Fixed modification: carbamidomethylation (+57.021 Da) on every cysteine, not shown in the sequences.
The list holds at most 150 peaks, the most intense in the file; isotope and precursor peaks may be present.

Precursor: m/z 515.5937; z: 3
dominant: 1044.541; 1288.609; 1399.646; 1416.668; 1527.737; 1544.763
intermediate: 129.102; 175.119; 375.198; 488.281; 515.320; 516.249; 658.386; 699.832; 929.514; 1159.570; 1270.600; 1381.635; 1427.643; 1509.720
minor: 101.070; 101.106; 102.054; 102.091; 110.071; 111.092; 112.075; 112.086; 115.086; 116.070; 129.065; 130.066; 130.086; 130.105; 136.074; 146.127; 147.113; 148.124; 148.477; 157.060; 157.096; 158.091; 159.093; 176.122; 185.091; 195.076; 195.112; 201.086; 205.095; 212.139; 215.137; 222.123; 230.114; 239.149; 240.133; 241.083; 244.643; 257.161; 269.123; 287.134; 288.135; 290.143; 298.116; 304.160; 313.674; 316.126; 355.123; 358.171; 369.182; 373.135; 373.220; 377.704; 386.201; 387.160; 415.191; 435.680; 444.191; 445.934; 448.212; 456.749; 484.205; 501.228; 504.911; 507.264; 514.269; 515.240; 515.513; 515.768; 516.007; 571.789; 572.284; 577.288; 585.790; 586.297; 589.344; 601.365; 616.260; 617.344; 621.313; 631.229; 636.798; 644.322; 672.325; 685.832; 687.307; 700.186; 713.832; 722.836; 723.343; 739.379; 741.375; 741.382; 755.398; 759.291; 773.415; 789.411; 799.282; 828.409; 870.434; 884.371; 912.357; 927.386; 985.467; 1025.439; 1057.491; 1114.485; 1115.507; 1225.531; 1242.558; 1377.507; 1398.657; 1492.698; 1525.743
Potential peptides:
1. KQEDDRDGLLAER (99%)
Theoretical neutral mass: 1543.7590 Da
Precursor mass error: +0.1 ppm
Matched intensity: 71%
Backbone bonds with an ion: 12 of 12
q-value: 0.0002
Fragment assignments: 1416.668 = y12, 1288.609 = y11, 1044.541 = y9, 1399.646 = y12-NH3, 1544.763 = p, 929.514 = y8, 1159.570 = y10, 699.832 = y12-H2O++, 175.119 = y1, 658.386 = y6, 1270.600 = y11-H2O, 488.281 = y4, 375.198 = y3, 773.415 = y7, 501.228 = b4, 240.133 = b2-NH3, 1398.657 = y12-H2O, 239.149 = b2-H2O, 484.205 = b4-NH3, 1057.491 = b9, 257.161 = b2, 158.091 = y1-NH3, 304.160 = y2, 101.070 = imm. Q, 601.365 = y5, 755.398 = y7-H2O, 101.106 = a1, 585.790 = b10++, 358.171 = y3-NH3, 386.201 = b3, 355.123 = internal QED-H2O, 456.749 = y8-NH3++, 444.191 = b7++, 112.086 = imm. R-NH3, 102.054 = imm. E, 616.260 = b5, 685.832 = b12++, 287.134 = y2-NH3, 621.313 = b11++, 435.680 = b7-NH3++, 244.643 = y4++, 185.091 = b3-NH3++, 927.386 = b8-NH3, 373.135 = internal QED, 176.122 = y1 isotope, 387.160 = internal DDR, 201.086 = internal AE, 159.093 = y1-NH3 isotope

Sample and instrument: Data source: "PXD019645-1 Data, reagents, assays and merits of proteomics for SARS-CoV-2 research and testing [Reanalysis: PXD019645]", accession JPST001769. Enzyme used for proteolysis: trypsin. Spectra from Orbitrap Fusion Lumos.